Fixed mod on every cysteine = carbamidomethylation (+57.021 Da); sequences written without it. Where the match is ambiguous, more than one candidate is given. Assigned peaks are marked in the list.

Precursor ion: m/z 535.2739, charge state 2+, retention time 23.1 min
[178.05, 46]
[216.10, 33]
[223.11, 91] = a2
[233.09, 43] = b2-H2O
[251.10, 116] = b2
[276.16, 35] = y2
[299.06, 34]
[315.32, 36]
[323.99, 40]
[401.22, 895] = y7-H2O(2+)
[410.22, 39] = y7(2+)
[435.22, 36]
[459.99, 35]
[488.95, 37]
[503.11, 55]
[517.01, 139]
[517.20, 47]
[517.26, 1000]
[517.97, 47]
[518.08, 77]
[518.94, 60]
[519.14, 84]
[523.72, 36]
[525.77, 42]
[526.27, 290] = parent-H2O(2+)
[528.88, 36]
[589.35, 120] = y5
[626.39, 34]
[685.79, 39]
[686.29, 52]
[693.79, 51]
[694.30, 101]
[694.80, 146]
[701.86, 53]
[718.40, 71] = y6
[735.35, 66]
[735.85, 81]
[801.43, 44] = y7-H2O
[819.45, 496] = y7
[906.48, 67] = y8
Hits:
- YSTESILEK | very high
Modifications: none | Elemental formula: C47H76N10O18 | Calculated monoisotopic mass: 1068.5339 Da | Intensity explained: 48% | Neutral mass: 1068.533 Da | Stretches of unproven order: S5-L7, E8-K9

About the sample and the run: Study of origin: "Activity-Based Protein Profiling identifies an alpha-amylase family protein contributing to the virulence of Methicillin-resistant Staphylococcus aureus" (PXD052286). Derived from Staphylococcus aureus. Sample conditions: strain: USA300 JE2; material: cells; medium: tryptic soy agar with 100 mM MgCl2; time: 24 h growth; extract: streptavidin enrichment of probe-labelled proteins. Peptides were generated by digestion with trypsin. Fragmentation: CID; instrument: LTQ Orbitrap.